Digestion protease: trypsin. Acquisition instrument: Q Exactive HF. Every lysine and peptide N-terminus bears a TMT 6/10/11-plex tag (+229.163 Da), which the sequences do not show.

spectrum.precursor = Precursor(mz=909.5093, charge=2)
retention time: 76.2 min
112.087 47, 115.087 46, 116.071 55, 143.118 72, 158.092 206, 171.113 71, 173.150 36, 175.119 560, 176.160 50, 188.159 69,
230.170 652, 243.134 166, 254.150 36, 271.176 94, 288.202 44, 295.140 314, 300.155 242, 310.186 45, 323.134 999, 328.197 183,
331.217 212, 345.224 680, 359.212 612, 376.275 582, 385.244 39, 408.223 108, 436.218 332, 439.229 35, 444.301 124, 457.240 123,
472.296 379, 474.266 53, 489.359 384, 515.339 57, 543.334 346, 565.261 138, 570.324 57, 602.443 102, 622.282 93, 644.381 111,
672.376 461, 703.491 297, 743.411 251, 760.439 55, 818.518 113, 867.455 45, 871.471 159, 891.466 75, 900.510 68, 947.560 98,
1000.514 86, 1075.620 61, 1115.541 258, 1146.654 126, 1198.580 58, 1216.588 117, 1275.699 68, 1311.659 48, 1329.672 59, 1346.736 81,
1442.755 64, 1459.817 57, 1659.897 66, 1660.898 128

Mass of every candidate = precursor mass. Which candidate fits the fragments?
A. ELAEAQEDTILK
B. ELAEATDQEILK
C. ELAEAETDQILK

Choice A, ELAEAQEDTILK. Ion types: b and y; matched: 22 for A, 16 for B and 16 for C.

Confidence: 99%
Identified fragments:
  376.275 y1
  489.359 y2
  602.443 y3
  703.491 y4
  818.518 y5
  947.560 y6
  1075.620 y7
  1146.654 y8
  1275.699 y9
  1346.736 y10
  1459.817 y11
  359.212 b1
  472.296 b2
  543.334 b3
  672.376 b4
  743.411 b5
  871.471 b6
  1000.514 b7
  1115.541 b8
  1216.588 b9
  1329.672 b10
  1442.755 b11
  1198.580 b9-H2O
  1311.659 b10-H2O
  331.217 a1
  444.301 a2
  515.339 a3
  644.381 a4
  900.510 p-H2O 2+
  230.170 whole tag